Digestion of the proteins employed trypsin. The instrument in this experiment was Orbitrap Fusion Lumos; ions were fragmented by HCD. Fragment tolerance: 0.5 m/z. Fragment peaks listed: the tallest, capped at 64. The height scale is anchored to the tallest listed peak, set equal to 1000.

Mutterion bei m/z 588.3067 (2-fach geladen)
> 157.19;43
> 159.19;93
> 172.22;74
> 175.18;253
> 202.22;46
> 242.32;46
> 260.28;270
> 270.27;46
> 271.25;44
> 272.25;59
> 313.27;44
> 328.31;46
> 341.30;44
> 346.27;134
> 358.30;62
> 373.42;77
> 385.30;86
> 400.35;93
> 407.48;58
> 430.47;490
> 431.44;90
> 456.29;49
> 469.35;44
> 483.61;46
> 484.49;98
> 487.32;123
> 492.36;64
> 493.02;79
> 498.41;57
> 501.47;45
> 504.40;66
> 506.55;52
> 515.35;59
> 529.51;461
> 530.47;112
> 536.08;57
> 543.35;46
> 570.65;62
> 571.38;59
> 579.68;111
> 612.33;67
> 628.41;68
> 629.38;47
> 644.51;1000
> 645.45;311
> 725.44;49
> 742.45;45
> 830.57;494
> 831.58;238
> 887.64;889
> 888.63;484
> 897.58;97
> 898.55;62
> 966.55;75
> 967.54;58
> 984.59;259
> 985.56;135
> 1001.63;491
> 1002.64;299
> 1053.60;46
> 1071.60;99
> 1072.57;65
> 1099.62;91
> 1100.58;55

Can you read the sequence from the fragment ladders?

The precursor at m/z 588.3067, charge 2+, has a neutral mass of 1174.599 Da.

Beginning at water plus a proton (19.018), read the y ions from the C-terminus:
y2 260.28: +241.26 = maybe K/Q + L/I; order not shown
y3 373.42: +113.14 = L/I
y4 430.47: +57.05 = G
y5 529.51: +99.04 = V
y6 644.51: +115.00 = D
y7 830.57: +186.06 = W
y8 887.64: +57.07 = G
y9 1001.63: +113.99 = N
MH+ minus the last y ion: 173.98 = maybe A + C, or S + S; order not shown

The b series is read from the N-terminus and starts from a proton (1.007):
b2 175.18: +174.17 = maybe A + C, or S + S; order not shown
b4 346.27: +171.09 = maybe G + N; order not shown

From these steps alone: {174.17}NGWDVGL{241.26}. Mass does not tell L from I, so L stands for either.

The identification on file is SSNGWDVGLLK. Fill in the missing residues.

SS weighs 174.064, for the gap of 174.17.
LK weighs 241.179, for the gap of 241.26.
Total: 1174.598 Da calculated, 1174.599 Da from the precursor.

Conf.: 99%
Peaks accounted for:
157.19  b2-H2O
159.19  imm W
175.18  b2
242.32  y2-H2O
260.28  y2
272.25  b3-NH3
328.31  b4-H2O
346.27  b4
373.42  y3
430.47  y4
431.44  y4 M+1
501.47  y9++
504.40  a5
515.35  b5-NH3
529.51  y5
530.47  y5 M+1
579.68  precursor-H2O++
644.51  y6
645.45  y6 M+1
830.57  y7
831.58  y7 M+1
887.64  y8
888.63  y8 M+1
984.59  y9-NH3
985.56  y9-NH3 M+1
1001.63  y9
1002.64  y9 M+1
1071.60  y10-NH3
1072.57  y10-NH3 M+1